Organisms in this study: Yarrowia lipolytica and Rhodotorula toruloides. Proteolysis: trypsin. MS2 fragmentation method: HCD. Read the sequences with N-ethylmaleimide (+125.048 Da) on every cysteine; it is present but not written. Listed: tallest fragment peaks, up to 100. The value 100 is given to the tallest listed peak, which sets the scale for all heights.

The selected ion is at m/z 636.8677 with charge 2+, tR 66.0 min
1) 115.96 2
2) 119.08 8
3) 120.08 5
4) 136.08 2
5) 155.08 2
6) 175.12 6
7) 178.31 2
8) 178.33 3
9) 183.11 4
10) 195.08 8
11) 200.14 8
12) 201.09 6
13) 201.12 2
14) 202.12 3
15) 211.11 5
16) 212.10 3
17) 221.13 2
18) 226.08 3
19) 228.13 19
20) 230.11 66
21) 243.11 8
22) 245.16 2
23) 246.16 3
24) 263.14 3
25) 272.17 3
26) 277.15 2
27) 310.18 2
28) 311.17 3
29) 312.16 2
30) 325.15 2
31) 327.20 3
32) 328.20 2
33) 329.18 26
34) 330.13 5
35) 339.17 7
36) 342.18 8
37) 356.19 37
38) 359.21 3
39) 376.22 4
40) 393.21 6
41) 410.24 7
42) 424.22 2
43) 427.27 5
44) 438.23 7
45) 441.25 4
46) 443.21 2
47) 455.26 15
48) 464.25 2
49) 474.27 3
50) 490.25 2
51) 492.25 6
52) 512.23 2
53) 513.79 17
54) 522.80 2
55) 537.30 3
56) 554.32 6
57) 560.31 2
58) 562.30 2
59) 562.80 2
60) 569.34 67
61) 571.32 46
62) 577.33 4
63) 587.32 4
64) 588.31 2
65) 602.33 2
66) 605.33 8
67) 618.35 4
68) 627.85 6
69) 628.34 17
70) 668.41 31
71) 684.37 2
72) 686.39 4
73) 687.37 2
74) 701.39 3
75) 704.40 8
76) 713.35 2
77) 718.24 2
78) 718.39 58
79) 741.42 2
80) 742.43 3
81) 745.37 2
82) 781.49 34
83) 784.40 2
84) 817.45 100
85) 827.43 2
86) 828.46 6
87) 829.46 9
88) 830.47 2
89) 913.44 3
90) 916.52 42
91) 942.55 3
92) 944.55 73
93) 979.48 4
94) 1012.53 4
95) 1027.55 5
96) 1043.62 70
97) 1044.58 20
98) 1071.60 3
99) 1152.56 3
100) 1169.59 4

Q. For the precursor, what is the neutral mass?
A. Neutral mass = 2 × (m/z − 1.00728) = 1271.721 Da.

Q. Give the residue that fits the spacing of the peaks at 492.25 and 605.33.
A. The distance between the peaks is 113.08, which fits the residue mass of leucine or isoleucine (L/I), 113.08.

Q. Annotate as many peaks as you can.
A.
175.12 → y1 +R
272.17 → y2 +P
359.21 → y3 +S
569.34 → y5 +PL
668.41 → y6 +V
781.49 → y7 +L
944.55 → y8 +Y
1043.62 → y9 +V
230.11 → b2 +TQ
329.18 → b3 +V
492.25 → b4 +Y
605.33 → b5 +L
704.40 → b6 +V
342.18 → y3-NH3
455.26 → y4-NH3
577.33 → y10-H2O++
212.10 → b2-H2O
311.17 → b3-H2O
312.16 → b3-NH3
587.32 → b5-H2O
588.31 → b5-NH3
686.39 → b6-H2O
687.37 → b6-NH3
202.12 → a2
464.25 → a4
183.11 → int LS-H2O
200.14 → int QV-CO
201.12 → int LS
228.13 → int QV
263.14 → int VY
277.15 → int YL
376.22 → int VYL
136.08 → Imm-Y

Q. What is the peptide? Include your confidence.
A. TQVYLVPLSPR, very strong
Probably co-isolated: AEELSLPGLDAR/2 at m/z 635.83, with b2 201.09, y2 246.16, b3 330.13, b4 443.21, y4 474.27, y6 628.34, y7 741.42, y8 828.46